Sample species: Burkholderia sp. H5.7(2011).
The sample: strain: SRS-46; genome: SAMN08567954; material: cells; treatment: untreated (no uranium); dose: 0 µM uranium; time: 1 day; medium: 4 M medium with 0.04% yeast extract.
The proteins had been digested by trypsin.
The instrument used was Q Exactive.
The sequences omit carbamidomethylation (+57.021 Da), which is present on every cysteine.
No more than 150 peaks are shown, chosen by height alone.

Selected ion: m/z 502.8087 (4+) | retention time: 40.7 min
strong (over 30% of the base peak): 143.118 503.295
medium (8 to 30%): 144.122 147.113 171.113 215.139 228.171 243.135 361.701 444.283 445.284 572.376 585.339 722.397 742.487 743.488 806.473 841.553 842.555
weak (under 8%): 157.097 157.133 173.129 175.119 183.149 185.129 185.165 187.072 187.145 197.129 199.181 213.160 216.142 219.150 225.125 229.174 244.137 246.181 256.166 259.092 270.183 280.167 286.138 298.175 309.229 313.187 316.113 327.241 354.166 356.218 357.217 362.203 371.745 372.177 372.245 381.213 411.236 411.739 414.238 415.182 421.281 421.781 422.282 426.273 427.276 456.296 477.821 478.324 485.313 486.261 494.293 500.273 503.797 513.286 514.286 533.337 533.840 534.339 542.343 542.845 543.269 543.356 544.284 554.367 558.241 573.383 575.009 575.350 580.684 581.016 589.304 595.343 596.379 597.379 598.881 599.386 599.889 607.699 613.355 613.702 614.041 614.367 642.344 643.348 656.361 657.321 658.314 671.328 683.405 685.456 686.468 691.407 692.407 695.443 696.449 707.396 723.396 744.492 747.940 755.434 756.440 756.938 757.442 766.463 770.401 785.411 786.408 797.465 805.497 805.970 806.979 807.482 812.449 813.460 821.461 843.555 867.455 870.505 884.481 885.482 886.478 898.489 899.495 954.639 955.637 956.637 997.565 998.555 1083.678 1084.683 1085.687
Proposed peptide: GIVKVGEEIEIVGIKPTVK (0.99)
Precursor mass error: +3.8 ppm; Intensity explained: 56%; Bonds covered: 16 of 18; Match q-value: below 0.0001; Observed mass: 2007.206 Da; Order taken from the database: G1-I2, P16-T17
Labelled peaks:
- a2, 143.118
- a2 M+1, 144.122
- y1, 147.113
- VG internal, 157.097
- b2, 171.113
- IV-CO internal, 185.165
- GE internal, 187.072
- IV internal, 213.160
- EI-CO internal, 215.139
- EI-CO internal M+1, 216.142
- EI-H2O internal, 225.125
- y2-H2O, 228.171
- y2-H2O M+1, 229.174
- EI internal, 243.135
- EI internal M+1, 244.137
- y2, 246.181
- EE internal, 259.092
- b3, 270.183
- PTV-H2O internal, 280.167
- VGE internal, 286.138
- PTV internal, 298.175
- GEE internal, 316.113
- VKV internal, 327.241
- EEI-H2O internal, 354.166
- IEI internal, 356.218
- y7++, 371.745
- EEI internal, 372.177
- y7++ M+1, 372.245
- KVGE internal, 414.238
- VGEE internal, 415.182
- y8++, 421.281
- y8++ M+1, 421.781
- y8++ M+2, 422.282
- y4-H2O, 426.273
- y4-H2O M+1, 427.276
- y4, 444.283
- y4 M+1, 445.284
- y9++, 477.821
- y10-H2O++, 533.337
- y10++, 542.343
- y10++ M+1, 542.845
- b6, 554.367
- y5, 572.376
- y5 M+1, 573.383
- y11++, 598.881
- b7, 683.405
- y6, 685.456
- y7, 742.487
- y7 M+1, 743.488
- y7 M+2, 744.492
- y14++, 756.440
- y14++ M+1, 756.938
- y14++ M+2, 757.442
- y15-NH3++, 797.465
- y15++, 805.970
- b8, 812.449
- y8, 841.553
- y8 M+1, 842.555
- y8 M+2, 843.555
- y9, 954.639
- y10, 1083.678
- y10 M+1, 1084.683
- y10 M+2, 1085.687